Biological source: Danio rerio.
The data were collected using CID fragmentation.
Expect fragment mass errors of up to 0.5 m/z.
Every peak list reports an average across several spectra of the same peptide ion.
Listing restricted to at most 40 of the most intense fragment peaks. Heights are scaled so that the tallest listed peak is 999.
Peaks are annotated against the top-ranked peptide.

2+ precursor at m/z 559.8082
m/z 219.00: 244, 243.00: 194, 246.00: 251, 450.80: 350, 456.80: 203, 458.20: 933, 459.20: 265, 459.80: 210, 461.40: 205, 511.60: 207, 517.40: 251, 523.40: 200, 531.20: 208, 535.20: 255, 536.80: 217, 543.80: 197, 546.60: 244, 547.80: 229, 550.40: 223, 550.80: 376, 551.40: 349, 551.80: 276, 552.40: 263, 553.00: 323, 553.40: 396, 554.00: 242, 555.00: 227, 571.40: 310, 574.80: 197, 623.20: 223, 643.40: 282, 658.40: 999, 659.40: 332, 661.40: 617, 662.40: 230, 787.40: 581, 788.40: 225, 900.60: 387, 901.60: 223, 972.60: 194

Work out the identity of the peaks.
y2 +VK at 246.00, y4 +PD at 458.20, y5 +L at 571.40, y6 +S at 658.40, y7 +E at 787.40, y8 +L at 900.60, y8(2+) at 450.80, b2 +AF at 219.00, b4 +LE at 461.40, b6 +SL at 661.40, b9 +PDV at 972.60, b6-H2O at 643.40, prec-H2O(2+) at 550.80, y4 isotope at 459.20, y6 isotope at 659.40, b6 isotope at 662.40, y7 isotope at 788.40, y8 isotope at 901.60

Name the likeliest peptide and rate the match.
AFLESLPDVK (confidence 99%)

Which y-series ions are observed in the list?
y2, y4, y5, y6, y7 and y8.

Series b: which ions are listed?
b2, b4, b6 and b9.

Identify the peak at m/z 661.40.
The peak at m/z 661.40 belongs to b6, i.e. the first 6 residues (AFLESL), charge 1+.

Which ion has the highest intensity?
You are looking at y6 at m/z 658.40, which corresponds to the last 6 residues (SLPDVK), charge 1+.